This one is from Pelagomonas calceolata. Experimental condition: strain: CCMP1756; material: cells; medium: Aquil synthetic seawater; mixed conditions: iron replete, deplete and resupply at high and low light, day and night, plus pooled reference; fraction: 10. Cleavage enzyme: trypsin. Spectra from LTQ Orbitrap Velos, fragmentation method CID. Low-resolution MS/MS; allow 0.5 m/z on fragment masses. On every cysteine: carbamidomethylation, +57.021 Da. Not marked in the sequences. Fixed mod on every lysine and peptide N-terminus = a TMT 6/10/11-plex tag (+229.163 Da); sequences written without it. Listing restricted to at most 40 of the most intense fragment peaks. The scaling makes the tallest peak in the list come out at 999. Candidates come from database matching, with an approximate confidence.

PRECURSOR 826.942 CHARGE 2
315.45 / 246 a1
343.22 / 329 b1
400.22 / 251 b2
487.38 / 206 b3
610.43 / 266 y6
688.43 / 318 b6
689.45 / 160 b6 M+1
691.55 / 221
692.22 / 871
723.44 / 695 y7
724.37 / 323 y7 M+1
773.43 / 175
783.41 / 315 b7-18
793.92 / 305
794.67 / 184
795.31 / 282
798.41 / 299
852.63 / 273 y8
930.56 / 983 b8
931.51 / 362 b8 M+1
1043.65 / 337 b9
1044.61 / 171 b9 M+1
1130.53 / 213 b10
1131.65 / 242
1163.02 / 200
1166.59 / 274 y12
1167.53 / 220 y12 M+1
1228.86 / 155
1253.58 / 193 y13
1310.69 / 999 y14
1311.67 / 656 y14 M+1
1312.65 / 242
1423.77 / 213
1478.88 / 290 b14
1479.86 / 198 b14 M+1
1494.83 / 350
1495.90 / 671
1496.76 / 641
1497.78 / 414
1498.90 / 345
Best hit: IGSGGSLEISSGGFR
How sure: almost certain
Monoisotopic mass: 1651.8732 Da
Share of listed intensity explained: 59%
Neutral mass: 1651.869 Da